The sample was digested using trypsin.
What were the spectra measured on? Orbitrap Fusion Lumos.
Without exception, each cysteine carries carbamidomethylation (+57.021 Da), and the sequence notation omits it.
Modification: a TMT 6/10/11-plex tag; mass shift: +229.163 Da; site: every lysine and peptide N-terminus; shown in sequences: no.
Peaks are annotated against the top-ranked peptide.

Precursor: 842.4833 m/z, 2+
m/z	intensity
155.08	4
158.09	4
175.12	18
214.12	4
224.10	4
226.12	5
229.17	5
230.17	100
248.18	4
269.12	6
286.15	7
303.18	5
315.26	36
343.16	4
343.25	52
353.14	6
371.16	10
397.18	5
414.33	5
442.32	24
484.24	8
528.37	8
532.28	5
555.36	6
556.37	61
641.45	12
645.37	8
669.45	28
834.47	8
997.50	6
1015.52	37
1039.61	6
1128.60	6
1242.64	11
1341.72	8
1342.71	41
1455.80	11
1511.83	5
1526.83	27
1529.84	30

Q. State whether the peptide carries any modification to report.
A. The answer is no.

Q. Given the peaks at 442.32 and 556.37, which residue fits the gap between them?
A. Taking the difference yields 114.05, in agreement with asparagine (N), residue mass 114.04.

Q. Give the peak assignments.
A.
mz,ion
230.17,intact tag
556.37,b3
343.25,b1
1015.52,y9
315.26,a1
669.45,b4
442.32,b2
175.12,y1
641.45,a4
1242.64,y11
371.16,int PGSE
1341.72,y12
528.37,a3
645.37,y5
484.24,int PGSEI
286.15,y2-NH3
1039.61,b8
997.50,y9-H2O
1128.60,y10
414.33,a2
303.18,y2
532.28,y4
214.12,int VN
155.08,int PG
158.09,y1-NH3

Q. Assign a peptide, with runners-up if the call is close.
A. IVNLPGSEITQQR
ID confidence: 99%

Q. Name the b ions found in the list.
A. b1, b2, b3, b4 and b8.

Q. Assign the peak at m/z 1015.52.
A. m/z 1015.52 represents y9, namely the last 9 residues (PGSEITQQR), charge 1+.